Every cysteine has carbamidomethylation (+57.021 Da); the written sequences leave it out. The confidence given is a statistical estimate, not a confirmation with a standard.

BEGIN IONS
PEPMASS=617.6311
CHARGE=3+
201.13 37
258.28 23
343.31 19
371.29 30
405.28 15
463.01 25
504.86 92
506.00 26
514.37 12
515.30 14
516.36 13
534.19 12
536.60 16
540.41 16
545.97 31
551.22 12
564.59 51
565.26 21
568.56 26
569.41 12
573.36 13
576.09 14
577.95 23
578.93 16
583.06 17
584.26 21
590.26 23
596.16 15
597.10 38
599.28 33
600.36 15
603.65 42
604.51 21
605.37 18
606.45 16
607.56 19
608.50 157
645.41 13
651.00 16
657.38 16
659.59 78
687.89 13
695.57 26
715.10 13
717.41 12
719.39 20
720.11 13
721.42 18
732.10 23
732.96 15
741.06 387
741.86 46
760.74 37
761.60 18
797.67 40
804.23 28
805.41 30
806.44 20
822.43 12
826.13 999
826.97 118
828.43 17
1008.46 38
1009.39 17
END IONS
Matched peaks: 201.13 b(2) | 258.28 b(3) | 463.01 y(8)^2 | 599.28 y(5) | 600.36 y(5) iso1 | 659.59 y(11)^2 | 741.06 y(12)^2 or b(13)^2 | 797.67 y(13)^2 | 826.13 y(14)^2
First choice: TVGIYYDDPEVVESHK
Conf.: 0.99
Next best: none in contention
Chemical formula: C83H123N19O29
Monoisotopic mass: 1849.8734 Da
Precursor mass error: -1.0 ppm
Matched intensity: 53%
Cleavages seen: 5 of 15
Residues the ladder does not order: T1-V2, I4-Y5, Y6-D8, P9-V11, V12-K16

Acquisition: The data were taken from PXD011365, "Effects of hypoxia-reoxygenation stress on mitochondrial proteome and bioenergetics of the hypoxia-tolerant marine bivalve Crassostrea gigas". The biological material was derived from Magallana gigas. Proteolysis was carried out with trypsin. Fragment m/z values are accurate only to about 0.5.